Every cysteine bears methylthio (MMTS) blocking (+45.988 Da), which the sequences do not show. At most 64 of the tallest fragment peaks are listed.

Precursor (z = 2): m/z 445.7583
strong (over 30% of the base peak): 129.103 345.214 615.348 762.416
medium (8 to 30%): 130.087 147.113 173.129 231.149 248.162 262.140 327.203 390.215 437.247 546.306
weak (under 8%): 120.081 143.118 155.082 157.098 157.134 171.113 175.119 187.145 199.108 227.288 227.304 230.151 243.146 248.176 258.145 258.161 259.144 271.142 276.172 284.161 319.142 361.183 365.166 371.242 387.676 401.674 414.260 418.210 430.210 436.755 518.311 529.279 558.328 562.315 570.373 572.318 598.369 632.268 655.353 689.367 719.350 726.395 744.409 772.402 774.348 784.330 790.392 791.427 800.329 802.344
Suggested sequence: KFGGGVPTK (near certain, 99%)
Modified residues: none
Calculated monoisotopic mass: 889.5022 Da
Precursor mass error: -0.1 ppm
Intensity explained: 72%
Backbone bonds with an ion: 7 of 8
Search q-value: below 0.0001
Observed mass: 889.502 Da
Fragment matches: imm. F = 120.081, y1-H2O = 129.103, y1-NH3 = 130.087, y1 = 147.113, internal-GV = 157.098, internal-PT-CO = 171.113, internal-PT = 199.108, y2-H2O = 230.151, y2 = 248.162, a2 = 248.176, b2-H2O = 258.161, b2-NH3 = 259.144, internal-GGGV = 271.142, b2 = 276.172, internal-FGGG = 319.142, y3-H2O = 327.203, y3 = 345.214, b4 = 390.215, b5-NH3 = 430.210, p-H2O^2 = 436.755, p-NH3^2 = 437.247, a6 = 518.311, b6-NH3 = 529.279, b6 = 546.306, y6 = 558.328, y7 = 615.348, b8-H2O = 726.395, b8 = 744.409, y8 = 762.416

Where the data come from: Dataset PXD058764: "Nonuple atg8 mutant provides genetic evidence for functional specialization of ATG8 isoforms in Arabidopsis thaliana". Organism of origin: Arabidopsis thaliana. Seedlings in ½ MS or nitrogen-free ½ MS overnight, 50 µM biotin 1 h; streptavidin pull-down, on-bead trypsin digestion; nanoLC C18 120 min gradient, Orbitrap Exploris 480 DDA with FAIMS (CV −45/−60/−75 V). Sample details: strain: Col-0; material: seedlings, 7-day-old; extract: streptavidin pull-down of biotinylated proteins, on-bead trypsin digest. The peptides come from proteins digested with trypsin. Note that the data were acquired on Orbitrap Exploris 480 with HCD fragmentation.